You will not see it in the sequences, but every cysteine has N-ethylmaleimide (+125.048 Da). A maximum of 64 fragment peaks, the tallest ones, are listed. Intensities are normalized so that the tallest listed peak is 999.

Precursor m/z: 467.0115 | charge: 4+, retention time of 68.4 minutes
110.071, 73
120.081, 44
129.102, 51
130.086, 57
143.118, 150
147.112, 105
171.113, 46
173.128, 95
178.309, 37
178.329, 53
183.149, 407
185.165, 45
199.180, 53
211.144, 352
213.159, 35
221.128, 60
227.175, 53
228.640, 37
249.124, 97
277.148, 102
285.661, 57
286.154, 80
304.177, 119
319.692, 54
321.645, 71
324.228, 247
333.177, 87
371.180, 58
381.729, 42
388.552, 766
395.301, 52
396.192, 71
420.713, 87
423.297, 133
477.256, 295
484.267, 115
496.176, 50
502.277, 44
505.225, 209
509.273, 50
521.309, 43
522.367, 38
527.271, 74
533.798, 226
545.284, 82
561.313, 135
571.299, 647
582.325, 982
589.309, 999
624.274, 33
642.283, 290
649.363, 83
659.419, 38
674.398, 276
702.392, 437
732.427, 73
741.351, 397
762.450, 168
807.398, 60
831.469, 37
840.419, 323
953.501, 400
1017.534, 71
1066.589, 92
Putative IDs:
1) RFPTSLPLLVVHGDADK (secure)
Mods: none | Formula: C85H137N23O24 | Precursor mass error: -2.0 ppm | Share of listed intensity explained: 84% | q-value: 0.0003 | Neutral mass: 1864.017 Da | Residues whose order the peaks leave open: R1-F2, P3-T4, G13-D14, A15-D16
Assigned peaks:
110.071, 73 (immonium H)
120.081, 44 (immonium F)
129.102, 51 (y1-H2O)
130.086, 57 (y1-NH3)
143.118, 150 (unknown)
147.112, 105 (y1)
171.113, 46 (unknown)
173.128, 95 (unknown)
178.309, 37 (unknown)
178.329, 53 (unknown)
183.149, 407 (internal LP-CO)
185.165, 45 (internal LV-CO)
199.180, 53 (internal LL-CO)
211.144, 352 (internal LP)
213.159, 35 (internal LV)
221.128, 60 (unknown)
227.175, 53 (internal LL)
228.640, 37 (unknown)
249.124, 97 (unknown)
277.148, 102 (unknown)
285.661, 57 (unknown)
286.154, 80 (b5-H2O 2+)
304.177, 119 (b2)
319.692, 54 (unknown)
321.645, 71 (y6 2+)
324.228, 247 (internal LPL)
333.177, 87 (y3)
371.180, 58 (y7 2+)
381.729, 42 (unknown)
388.552, 766 (y11 3+)
395.301, 52 (unknown)
396.192, 71 (unknown)
420.713, 87 (y8 2+)
423.297, 133 (internal PLLV)
477.256, 295 (y9 2+)
484.267, 115 (b4-H2O)
496.176, 50 (unknown)
502.277, 44 (b4)
505.225, 209 (y5)
509.273, 50 (unknown)
521.309, 43 (unknown)
522.367, 38 (internal PLLVV)
527.271, 74 (unknown)
533.798, 226 (y10 2+)
545.284, 82 (unknown)
561.313, 135 (a5)
571.299, 647 (b5-H2O)
582.325, 982 (y11 2+)
589.309, 999 (b5)
624.274, 33 (y6-H2O)
642.283, 290 (y6)
649.363, 83 (unknown)
659.419, 38 (internal PLLVVH)
674.398, 276 (a6)
702.392, 437 (b6)
732.427, 73 (unknown)
741.351, 397 (y7)
762.450, 168 (unknown)
807.398, 60 (unknown)
831.469, 37 (unknown)
840.419, 323 (y8)
953.501, 400 (y9)
1017.534, 71 (unknown)
1066.589, 92 (y10)

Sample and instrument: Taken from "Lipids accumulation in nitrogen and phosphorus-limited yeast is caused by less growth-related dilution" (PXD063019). Species in the dataset: Yarrowia lipolytica and Rhodotorula toruloides. Sample details: strain: IFO0880; material: cells; method: label-free data-dependent acquisition, Orbitrap Fusion Lumos. enzyme=trypsin. Fragmented using HCD.